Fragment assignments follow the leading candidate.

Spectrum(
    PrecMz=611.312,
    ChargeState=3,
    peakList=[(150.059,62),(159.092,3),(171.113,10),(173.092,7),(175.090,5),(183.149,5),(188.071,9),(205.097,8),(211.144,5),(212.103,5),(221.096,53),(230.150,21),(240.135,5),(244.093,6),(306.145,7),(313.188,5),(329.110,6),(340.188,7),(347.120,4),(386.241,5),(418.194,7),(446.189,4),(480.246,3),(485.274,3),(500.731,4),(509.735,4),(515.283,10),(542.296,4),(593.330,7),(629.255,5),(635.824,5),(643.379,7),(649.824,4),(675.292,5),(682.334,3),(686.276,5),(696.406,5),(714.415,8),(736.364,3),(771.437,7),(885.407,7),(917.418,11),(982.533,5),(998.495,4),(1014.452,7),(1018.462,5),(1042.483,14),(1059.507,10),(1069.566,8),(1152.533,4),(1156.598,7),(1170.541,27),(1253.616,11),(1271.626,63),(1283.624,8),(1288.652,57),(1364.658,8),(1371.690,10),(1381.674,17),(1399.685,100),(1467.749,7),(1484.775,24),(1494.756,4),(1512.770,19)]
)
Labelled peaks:
1399.685 b14
1271.626 b13
150.059 y1
221.096 y2
1484.775 a15
230.150 b2
1512.770 b15
1381.674 b14-18
1253.616 b13-18
1371.690 a14
515.283 b5
171.113 int VA
714.415 b7
1069.566 b11
771.437 b8
1156.598 b12
643.379 b6
244.093 int DQ
386.241 b4
313.188 b6-18^2
696.406 b7-18
212.103 int PN
982.533 b10
629.255 int PNSSDQ
1494.756 b15-18
Candidates, best first:
1. TKGVEKAGPNSSDQIVAM (prob. 99%)
Modifications: none
Theoretical neutral mass: 1830.9146 Da
Matched intensity: 61%
Cleavages seen: 14 of 17
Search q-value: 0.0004
Species: Caenorhabditis elegans
Cleavage: one end was not made by the enzyme

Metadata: In terms of species, the sample is from Caenorhabditis elegans. Experimental condition: strain: syp-4::ha(ie29); gfp::cosa-1(meIs8); genotype: HA-tagged SYP-4, GFP-tagged COSA-1; material: meiotic nuclei from germline; time: young adult (48 hours after L1); medium: peptone-enriched nematode growth medium with E. coli OP50; treatment: bait: anti-HA antibody (SYP-4::HA); extract: anti-HA immunoprecipitation, in-gel digestion. The protein sample was treated with chymotrypsin for digestion.